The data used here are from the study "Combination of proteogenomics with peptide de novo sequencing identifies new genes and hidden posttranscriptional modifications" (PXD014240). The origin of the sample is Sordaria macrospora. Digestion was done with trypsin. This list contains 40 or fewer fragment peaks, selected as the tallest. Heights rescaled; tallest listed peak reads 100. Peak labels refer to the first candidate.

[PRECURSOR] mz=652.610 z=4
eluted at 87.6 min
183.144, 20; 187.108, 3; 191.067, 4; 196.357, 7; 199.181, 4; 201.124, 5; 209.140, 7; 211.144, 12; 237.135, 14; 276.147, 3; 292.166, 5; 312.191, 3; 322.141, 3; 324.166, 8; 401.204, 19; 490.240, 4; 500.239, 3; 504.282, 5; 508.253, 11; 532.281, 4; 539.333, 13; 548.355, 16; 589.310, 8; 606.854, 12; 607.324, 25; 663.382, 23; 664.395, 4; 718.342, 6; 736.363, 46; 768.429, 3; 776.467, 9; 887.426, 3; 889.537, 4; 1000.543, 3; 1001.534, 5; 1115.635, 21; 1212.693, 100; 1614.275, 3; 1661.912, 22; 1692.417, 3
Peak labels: 548.355 = y4, 663.382 = y5 +D, 776.467 = y6 +I, 1115.635 = y9 +PEI, 1212.693 = y10 +P, 606.854 = y10^2, 1661.912 = y14, 237.135 = b2 +HV, 324.166 = b3 +S, 508.253 = b5 +PS, 607.324 = b6 +V, 736.363 = b7 +E, 490.240 = b5-18, 589.310 = b6-18, 209.140 = a2, 187.108 = VS internal, 211.144 = PL internal, 292.166 = YK internal, 312.191 = PLT internal, 322.141 = TGY internal
Top candidate: HVSPSVEPLTGYKPPEIIDLFLR
Probability: 99%
PTMs: none
Calculated monoisotopic mass: 2606.4108 Da
Cleavages seen: 11 of 22
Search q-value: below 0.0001
From protein: White collar 2 protein (SMACR_00185, A0A8S9A0X4)
Taxon: Sordaria macrospora
Observed mass: 2606.411 Da